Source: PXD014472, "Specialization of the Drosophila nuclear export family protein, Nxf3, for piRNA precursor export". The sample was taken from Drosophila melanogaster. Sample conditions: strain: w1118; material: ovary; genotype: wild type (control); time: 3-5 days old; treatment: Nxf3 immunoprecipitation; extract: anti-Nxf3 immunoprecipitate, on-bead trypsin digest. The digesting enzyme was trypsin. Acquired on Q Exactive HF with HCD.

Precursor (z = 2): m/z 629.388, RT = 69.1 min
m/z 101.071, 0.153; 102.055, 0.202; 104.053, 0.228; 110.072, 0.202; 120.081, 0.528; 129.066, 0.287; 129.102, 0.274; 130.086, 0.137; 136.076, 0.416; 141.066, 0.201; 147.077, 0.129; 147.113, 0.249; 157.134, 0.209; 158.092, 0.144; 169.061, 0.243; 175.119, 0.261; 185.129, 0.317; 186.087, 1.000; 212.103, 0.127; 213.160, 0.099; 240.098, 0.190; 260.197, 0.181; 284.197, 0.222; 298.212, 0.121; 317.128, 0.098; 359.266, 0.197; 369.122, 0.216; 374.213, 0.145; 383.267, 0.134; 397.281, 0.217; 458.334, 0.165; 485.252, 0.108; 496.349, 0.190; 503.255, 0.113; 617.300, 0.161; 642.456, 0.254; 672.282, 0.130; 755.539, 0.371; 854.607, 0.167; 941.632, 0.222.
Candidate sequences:
* ANMSVLALVVLK (confidence 0.99)
Modifications: none
Elemental formula: C57H104N14O15S
Calculated mass: 1256.7526 Da
Cleavages seen: 9 of 11
Neutral mass: 1256.761 Da
Cleavage: one end was not made by the enzyme
Order not fixed by the main ion series: A1-N2, A7-L8
Labelled peaks:
m/z 147.113: y(1)
m/z 260.197: y(2)
m/z 359.266: y(3)
m/z 458.334: y(4)
m/z 642.456: y(6)
m/z 755.539: y(7)
m/z 854.607: y(8)
m/z 941.632: y(9)
m/z 186.087: b(2)
m/z 317.128: b(3)
m/z 129.102: y(1)-H2O
m/z 130.086: y(1)-NH3
m/z 169.061: b(2)-NH3
m/z 158.092: a(2)
m/z 157.134: internal-LA-CO
m/z 185.129: internal-LA
m/z 213.160: internal-VL
m/z 284.197: internal-VLA
m/z 298.212: internal-LAL
m/z 383.267: internal-ALVV
m/z 397.281: internal-VLAL
m/z 104.053: M immonium